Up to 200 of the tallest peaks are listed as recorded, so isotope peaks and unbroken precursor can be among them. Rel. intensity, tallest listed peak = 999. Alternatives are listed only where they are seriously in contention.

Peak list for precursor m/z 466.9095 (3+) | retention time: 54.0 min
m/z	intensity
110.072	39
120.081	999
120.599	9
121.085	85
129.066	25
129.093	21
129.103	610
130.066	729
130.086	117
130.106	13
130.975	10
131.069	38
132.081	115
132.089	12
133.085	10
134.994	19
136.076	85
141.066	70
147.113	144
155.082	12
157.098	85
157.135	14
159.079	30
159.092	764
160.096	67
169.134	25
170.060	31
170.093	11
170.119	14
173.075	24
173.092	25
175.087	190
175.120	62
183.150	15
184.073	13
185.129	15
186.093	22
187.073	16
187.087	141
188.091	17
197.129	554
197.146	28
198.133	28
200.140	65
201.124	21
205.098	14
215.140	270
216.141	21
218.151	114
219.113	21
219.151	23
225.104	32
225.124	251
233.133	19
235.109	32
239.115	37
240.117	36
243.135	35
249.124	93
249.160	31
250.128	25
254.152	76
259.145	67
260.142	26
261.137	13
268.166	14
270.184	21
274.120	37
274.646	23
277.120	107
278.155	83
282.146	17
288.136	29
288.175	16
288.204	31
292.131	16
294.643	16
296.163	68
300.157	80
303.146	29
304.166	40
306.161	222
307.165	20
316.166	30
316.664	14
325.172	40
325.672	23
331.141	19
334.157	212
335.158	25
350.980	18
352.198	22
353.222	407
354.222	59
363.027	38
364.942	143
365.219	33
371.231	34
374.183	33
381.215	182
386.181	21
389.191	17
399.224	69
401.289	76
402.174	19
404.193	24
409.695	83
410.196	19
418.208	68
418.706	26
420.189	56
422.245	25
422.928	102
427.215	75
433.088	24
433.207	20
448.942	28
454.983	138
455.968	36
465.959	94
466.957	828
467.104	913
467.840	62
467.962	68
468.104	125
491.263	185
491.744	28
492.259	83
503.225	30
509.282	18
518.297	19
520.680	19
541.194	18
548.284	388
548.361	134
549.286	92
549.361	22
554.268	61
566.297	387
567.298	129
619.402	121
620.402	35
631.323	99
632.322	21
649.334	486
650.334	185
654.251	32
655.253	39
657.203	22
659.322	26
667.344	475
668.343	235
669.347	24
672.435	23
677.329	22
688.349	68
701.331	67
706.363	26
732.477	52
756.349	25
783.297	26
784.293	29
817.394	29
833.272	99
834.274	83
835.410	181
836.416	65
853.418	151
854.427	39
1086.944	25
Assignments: 147.11 = y(1) +K | 218.15 = y(2) +A | 365.22 = y(3) +F | 422.25 = y(4) +G | 566.30 = y(6) +GS | 667.34 = y(7) +T | 853.42 = y(8) +W | 427.22 = y(8)++ | 243.14 = b(2) +EL | 300.16 = b(3) +G | 399.22 = b(4) +V | 129.10 = y(1)-H2O | 130.09 = y(1)-NH3 | 200.14 = y(2)-H2O | 201.12 = y(2)-NH3 | 491.26 = y(5)-H2O | 548.28 = y(6)-H2O | 274.65 = y(6)-H2O++ | 649.33 = y(7)-H2O | 325.17 = y(7)-H2O++ | 835.41 = y(8)-H2O | 418.21 = y(8)-H2O++ | 491.74 = y(9)-H2O++ | 225.12 = b(2)-H2O | 282.15 = b(3)-H2O | 381.22 = b(4)-H2O | 215.14 = a(2) | 371.23 = a(4) | 157.10 = int(GV) | 205.10 = int(GF) | 219.11 = int(FA) | 260.14 = int(WT-CO) | 270.18 = int(LGV) | 274.12 = int(SGF-H2O) | 288.14 = int(WT) | 292.13 = int(SGF) | 304.17 = int(GVF) | 306.16 = int(FW-CO) | 334.16 = int(FW) | 120.08 = F immonium | 159.09 = W immonium | 121.09 = F immonium isotope | 130.11 = y(1)-H2O isotope | 160.10 = W immonium isotope | 216.14 = a(2) isotope | 219.15 = y(2) isotope | 307.17 = int(FW-CO) isotope | 325.67 = y(7)-H2O++ isotope | 335.16 = int(FW) isotope | 418.71 = y(8)-H2O++ isotope | 549.29 = y(6)-H2O isotope | 567.30 = y(6) isotope | 650.33 = y(7)-H2O isotope | 668.34 = y(7) isotope | 669.35 = y(7) 2nd isotope | 836.42 = y(8)-H2O isotope | 854.43 = y(8) isotope
Rank 1: ELGVFWTGSGFAK (confidence 0.99)
Chemical formula: C67H95N15O18
Theoretical neutral mass: 1397.6980 Da
Share of listed intensity explained: 50%
Bond coverage: 10 of 12
Species: Homo sapiens
Measured neutral mass: 1397.707 Da
Residues the ladder does not order: E1-L2, G8-S9

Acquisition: The sample was prepared from Homo sapiens. Enzymatic digestion was performed using trypsin. Dissociation method: HCD.